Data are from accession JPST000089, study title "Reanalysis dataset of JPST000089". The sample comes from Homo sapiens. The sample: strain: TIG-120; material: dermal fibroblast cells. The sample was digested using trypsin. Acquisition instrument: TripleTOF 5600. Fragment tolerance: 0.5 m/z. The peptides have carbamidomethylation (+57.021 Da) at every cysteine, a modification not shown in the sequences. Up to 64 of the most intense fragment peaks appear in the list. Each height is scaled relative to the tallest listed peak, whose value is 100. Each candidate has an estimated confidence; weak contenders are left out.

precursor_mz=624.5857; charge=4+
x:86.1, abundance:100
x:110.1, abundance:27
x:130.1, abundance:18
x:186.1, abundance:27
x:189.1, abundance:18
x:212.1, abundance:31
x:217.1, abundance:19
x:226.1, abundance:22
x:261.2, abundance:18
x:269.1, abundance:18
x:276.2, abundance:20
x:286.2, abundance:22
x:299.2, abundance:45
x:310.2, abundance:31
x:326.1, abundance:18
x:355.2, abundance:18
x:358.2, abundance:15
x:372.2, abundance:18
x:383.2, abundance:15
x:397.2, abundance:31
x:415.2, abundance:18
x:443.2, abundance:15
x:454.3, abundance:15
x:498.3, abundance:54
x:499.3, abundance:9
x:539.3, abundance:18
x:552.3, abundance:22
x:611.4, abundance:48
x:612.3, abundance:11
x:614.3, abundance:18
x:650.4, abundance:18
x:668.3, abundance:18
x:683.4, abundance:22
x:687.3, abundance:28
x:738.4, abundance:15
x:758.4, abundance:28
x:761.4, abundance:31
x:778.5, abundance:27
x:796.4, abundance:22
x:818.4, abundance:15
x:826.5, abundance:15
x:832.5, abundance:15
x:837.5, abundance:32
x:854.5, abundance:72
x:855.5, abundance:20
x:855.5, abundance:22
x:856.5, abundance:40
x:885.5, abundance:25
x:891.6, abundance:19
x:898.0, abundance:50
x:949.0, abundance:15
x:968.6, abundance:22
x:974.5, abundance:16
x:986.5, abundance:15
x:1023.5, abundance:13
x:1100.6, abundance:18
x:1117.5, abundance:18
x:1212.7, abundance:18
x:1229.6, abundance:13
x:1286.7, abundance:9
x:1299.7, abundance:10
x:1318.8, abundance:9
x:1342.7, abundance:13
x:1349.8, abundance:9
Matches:
1. GGALLTSTSGPGFHLMLPFITSYK [0.99]
Modifications: none | Molecular formula: C116H179N27O32S | Theoretical neutral mass: 2494.2930 Da | Precursor error: +8.3 ppm | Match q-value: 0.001
What each peak is:
310.2  y2
397.2  y3
498.3  y4
611.4  y5
758.4  y6
855.5  y7
968.6  y8
1212.7  y10
1349.8  y11
854.5  y15^2
898.0  y16^2
186.1  b3
299.2  b4
130.1  y1-17
837.5  y7-18
683.4  b8-18
86.1  immonium L/I
110.1  immonium H
499.3  y4 isotope
612.3  y5 isotope